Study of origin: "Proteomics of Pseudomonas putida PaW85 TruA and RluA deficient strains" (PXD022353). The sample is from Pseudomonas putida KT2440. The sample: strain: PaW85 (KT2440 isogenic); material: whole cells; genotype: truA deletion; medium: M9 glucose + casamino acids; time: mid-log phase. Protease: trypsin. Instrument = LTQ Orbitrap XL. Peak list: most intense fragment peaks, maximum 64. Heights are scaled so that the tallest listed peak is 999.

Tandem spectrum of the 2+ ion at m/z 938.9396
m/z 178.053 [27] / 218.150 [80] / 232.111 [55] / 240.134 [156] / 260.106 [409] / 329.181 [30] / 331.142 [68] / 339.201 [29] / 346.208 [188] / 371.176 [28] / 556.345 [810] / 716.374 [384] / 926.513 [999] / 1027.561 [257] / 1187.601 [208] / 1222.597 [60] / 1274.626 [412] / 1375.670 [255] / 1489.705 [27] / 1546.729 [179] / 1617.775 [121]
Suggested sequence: VC[Carbamidomethyl]AGNTSC[Carbamidomethyl]TPIC[Carbamidomethyl]PIQAK (99%)
Modifications: carbamidomethylation on C2, carbamidomethylation on C8 and carbamidomethylation on C12
Mass error: +0.3 ppm
Explained intensity: 95%
Bonds covered: 12 of 16
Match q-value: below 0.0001
Protein match: Dehydrogenase subunit (PP_1661, Q88MB3)
Location: 253-269
Protein's organism: Pseudomonas putida
Peak annotations: y2 at 218.150; y3 at 346.208; y5 at 556.345; y6 at 716.374; y8 at 926.513; y9 at 1027.561; y10 at 1187.601; y11 at 1274.626; y12 at 1375.670; y13 at 1489.705; y14 at 1546.729; y15 at 1617.775; b2 at 260.106; b3 at 331.142; y3-NH3 at 329.181; a2 at 232.111; int PIQ at 339.201; int PIC[Carbamidomethyl] at 371.176